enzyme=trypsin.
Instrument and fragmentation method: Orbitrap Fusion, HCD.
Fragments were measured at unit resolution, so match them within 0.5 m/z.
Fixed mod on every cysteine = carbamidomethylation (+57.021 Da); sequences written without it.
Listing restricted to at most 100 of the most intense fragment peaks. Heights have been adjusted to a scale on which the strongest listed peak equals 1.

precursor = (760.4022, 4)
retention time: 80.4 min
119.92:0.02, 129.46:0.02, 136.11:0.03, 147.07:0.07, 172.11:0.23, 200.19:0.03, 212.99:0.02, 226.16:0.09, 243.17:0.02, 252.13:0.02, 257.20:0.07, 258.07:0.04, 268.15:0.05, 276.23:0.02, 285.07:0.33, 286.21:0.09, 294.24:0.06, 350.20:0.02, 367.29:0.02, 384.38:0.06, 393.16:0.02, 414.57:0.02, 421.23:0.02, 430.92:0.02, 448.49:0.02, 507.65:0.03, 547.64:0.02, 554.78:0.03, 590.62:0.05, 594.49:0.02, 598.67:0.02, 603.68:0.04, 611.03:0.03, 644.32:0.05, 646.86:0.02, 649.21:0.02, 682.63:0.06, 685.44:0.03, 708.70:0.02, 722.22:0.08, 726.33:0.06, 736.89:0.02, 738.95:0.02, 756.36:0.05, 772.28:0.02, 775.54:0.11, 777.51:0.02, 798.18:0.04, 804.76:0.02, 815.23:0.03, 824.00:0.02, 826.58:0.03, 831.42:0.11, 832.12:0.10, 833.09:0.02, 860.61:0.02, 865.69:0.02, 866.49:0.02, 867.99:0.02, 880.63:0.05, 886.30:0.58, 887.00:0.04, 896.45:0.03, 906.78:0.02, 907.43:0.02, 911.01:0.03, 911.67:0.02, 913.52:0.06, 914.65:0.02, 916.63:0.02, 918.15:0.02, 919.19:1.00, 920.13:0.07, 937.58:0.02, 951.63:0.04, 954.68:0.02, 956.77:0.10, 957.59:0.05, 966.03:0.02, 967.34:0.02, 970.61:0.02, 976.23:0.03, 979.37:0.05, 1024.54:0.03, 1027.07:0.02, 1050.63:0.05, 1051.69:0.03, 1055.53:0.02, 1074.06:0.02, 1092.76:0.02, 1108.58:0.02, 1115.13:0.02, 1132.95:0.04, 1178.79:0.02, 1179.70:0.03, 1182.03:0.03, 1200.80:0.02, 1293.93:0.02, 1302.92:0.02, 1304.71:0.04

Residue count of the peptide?
Residues: 28.

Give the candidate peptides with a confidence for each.
NGIVYTLDRTDGALVSANKLDDTVNVFK, probability 0.99

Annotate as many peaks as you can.
y25+++ 919.19
b3 285.07
b2 172.11
y14++ 775.54
y15++ 832.12
y26+++ 956.77
a3 257.20
y1 147.07
y2 294.24
b4 384.38
y9 1050.63
b3-NH3 268.15
immonium Y 136.11
y10 1178.79
b4-NH3 367.29
y3 393.16

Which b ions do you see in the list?
b2, b3 and b4.

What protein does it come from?
Methanol dehydrogenase, alpha subunit (mxaF, A0A1P8QPB7), residues 359 to 386 (other genes whose proteins hold it: 1).